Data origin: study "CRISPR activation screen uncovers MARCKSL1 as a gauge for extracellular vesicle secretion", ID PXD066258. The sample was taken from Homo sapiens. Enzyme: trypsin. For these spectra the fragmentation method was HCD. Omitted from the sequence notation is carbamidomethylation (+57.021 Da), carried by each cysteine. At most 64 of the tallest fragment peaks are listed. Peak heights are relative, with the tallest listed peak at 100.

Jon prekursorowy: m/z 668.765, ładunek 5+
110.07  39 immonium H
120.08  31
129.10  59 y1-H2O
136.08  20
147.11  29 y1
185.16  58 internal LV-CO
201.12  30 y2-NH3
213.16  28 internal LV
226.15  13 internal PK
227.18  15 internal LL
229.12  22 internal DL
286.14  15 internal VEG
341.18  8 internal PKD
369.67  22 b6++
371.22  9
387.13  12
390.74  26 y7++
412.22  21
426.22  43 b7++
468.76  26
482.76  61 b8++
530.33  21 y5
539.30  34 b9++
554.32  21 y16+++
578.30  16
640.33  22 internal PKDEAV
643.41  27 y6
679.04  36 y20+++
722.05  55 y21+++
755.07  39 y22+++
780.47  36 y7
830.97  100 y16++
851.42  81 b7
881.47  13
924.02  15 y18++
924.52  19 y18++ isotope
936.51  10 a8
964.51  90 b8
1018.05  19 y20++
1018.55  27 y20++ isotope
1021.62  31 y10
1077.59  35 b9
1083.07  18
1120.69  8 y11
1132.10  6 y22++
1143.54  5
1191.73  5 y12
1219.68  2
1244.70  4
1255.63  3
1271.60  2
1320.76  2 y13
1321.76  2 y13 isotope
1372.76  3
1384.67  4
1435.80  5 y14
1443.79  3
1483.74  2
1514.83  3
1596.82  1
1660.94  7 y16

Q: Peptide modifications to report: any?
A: The answer is no.

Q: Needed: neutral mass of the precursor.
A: 3338.789 Da, where the mass equals 5 times (m/z − 1.00728).

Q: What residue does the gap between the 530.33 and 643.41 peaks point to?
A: That is a gap of 113.08, so it matches leucine or isoleucine (L/I) (residue mass 113.08).

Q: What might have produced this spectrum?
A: KLHDEDLLLVEGMSVPKDEAVGALHLIQAAK [0.99]

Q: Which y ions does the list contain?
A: y1, y5, y6, y7, y10, y11, y12, y13, y14, y16, y18, y20, y21 and y22.